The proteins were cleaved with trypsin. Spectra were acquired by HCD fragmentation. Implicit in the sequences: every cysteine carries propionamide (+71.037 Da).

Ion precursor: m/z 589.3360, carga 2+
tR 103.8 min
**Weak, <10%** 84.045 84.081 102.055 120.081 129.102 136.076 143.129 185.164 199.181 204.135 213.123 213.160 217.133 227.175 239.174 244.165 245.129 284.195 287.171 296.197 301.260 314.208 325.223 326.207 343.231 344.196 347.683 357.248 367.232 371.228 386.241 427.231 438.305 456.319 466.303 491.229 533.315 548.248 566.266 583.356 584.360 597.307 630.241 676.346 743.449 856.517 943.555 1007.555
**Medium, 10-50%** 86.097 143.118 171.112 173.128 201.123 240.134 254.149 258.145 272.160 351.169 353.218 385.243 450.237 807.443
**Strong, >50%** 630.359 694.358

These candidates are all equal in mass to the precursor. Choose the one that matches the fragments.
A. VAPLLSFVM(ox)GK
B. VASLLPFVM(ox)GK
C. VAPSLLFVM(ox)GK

Choose B, VASLLPFVM(ox)GK. How many b and y ions match? 6 for A, 11 for B and 6 for C.

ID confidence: 99%
Peak annotations:
204.135  y2
351.169  y3
450.237  y4
597.307  y5
694.358  y6
347.683  y6++
807.443  y7
1007.555  y9
171.112  b2
258.145  b3
371.228  b4
129.102  y1-H2O
287.171  y3-CH4SO
386.241  y4-CH4SO
630.359  y6-CH4SO
743.449  y7-CH4SO
943.555  y9-CH4SO
240.134  b3-H2O
353.218  b4-H2O
466.303  b5-H2O
143.118  a2
343.231  a4
173.128  int SL-CO
199.181  int LL-CO
201.123  int SL
217.133  int PF-CO
227.175  int LL
245.129  int PF
254.149  int ASL-H2O
272.160  int ASL
296.197  int SLL-H2O
314.208  int SLL
344.196  int PFV
385.243  int ASLL
491.229  int PFVM(ox)
84.081  immonium K-NH3
86.097  immonium L/I
120.081  immonium F